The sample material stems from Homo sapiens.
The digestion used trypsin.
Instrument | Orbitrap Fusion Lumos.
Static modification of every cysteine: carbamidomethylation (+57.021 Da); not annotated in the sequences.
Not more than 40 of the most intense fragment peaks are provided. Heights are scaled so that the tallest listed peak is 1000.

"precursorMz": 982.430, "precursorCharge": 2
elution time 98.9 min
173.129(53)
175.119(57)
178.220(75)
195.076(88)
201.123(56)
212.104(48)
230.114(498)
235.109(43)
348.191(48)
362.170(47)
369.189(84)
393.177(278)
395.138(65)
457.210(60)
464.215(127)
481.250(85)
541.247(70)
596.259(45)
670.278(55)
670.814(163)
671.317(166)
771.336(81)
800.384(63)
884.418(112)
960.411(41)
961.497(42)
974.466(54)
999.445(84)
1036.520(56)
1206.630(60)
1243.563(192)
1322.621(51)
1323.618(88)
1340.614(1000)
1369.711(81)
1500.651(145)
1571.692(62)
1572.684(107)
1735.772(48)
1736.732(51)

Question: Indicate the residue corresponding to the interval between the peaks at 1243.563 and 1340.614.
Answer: With a residue mass of 97.053, proline (P) matches the gap of 97.051.

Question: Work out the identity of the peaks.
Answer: 541.247 [y4], 771.336 [y6], 884.418 [y7], 999.445 [y8], 1243.563 [y10], 1340.614 [y11], 670.814 [y11^2+], 1500.651 [y12], 1571.692 [y13], 230.114 [b2], 393.177 [b3], 464.215 [b4], 1322.621 [y11-H2O], 212.104 [b2-H2O], 235.109 [int YA], 395.138 [int YAC], 457.210 [int PPFD], 671.317 [y11^2+ iso1], 1572.684 [y13 iso1]

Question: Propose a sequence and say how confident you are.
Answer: TQYACPPFDLTECSFK
Confidence in the match: confident